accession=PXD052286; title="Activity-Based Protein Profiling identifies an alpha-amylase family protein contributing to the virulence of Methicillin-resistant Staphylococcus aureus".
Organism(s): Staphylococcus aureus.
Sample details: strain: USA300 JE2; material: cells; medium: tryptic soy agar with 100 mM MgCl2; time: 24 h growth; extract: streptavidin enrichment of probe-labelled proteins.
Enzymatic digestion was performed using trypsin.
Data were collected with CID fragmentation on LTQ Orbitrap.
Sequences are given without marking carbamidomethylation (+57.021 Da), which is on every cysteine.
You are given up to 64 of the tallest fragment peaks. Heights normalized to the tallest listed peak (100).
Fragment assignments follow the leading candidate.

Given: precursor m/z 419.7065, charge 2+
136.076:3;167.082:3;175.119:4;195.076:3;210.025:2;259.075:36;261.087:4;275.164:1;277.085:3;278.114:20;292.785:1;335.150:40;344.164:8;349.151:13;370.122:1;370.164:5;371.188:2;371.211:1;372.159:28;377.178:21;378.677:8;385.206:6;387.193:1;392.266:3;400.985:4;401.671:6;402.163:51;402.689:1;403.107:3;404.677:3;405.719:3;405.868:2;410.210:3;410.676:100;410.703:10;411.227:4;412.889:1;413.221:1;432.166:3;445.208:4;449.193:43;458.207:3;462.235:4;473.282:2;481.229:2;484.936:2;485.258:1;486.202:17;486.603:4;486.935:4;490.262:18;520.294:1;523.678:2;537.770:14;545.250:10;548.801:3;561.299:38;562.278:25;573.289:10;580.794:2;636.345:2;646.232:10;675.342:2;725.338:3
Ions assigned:
Y immonium 136.08
y1 175.12
b2-NH3 261.09
b2 278.11
b3 349.15
y3 377.18
p-H2O²⁺ 410.70
b4-NH3 445.21
b4 462.24
y4 490.26
y5 561.30
y6 675.34
Peptide: YNAISDR (98%)
Formula: C35H55N11O13; Precursor mass error: +0.4 ppm; Backbone bonds with an ion: 5 of 6; Observed mass: 837.398 Da; Stretches of unproven order: S5-D6